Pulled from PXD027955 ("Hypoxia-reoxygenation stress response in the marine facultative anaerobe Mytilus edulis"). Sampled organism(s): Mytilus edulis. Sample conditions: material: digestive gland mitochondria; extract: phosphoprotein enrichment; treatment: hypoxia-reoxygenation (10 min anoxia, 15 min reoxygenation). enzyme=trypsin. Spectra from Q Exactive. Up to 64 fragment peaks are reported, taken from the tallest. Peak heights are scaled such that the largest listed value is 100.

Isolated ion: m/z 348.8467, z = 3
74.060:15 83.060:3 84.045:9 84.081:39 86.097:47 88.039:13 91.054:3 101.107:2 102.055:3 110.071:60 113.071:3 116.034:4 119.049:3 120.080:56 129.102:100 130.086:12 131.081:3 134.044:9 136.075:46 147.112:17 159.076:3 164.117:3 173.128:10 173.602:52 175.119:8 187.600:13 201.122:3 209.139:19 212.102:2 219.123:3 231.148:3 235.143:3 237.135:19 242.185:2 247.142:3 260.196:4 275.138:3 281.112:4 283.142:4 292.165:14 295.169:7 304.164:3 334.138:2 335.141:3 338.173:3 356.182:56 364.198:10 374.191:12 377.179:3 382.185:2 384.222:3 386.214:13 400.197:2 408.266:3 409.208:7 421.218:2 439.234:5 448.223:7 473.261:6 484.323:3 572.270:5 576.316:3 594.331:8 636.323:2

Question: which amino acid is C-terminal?
Aspartate, symbol D.

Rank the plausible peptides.
HVHVYKFD, probability 99%

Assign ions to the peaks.
110.07 → imm(H)
356.18 → b3-H2O
120.08 → imm(F)
136.08 → imm(Y)
84.08 → imm(K-NH3)
237.14 → b2
209.14 → a2
292.17 → int(YK)
187.60 → b3++
88.04 → imm(D)
374.19 → b3
134.04 → y1
409.21 → y3
473.26 → b4
439.23 → int(YKF)
572.27 → y4
281.11 → y2
116.03 → y1-H2O
219.12 → b2-H2O
636.32 → b5
101.11 → imm(K)
400.20 → int(HVY)

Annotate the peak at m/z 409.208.
m/z 409.208, ion y3, the last 3 residues (KFD), charge 1+.

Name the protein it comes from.
SLC3A1 (MEDL_48134, A0A8S3TWK2), residues 671 to 678 (not unique: other genes encoding it, 1).

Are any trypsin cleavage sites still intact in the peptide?
1 in total, after K6.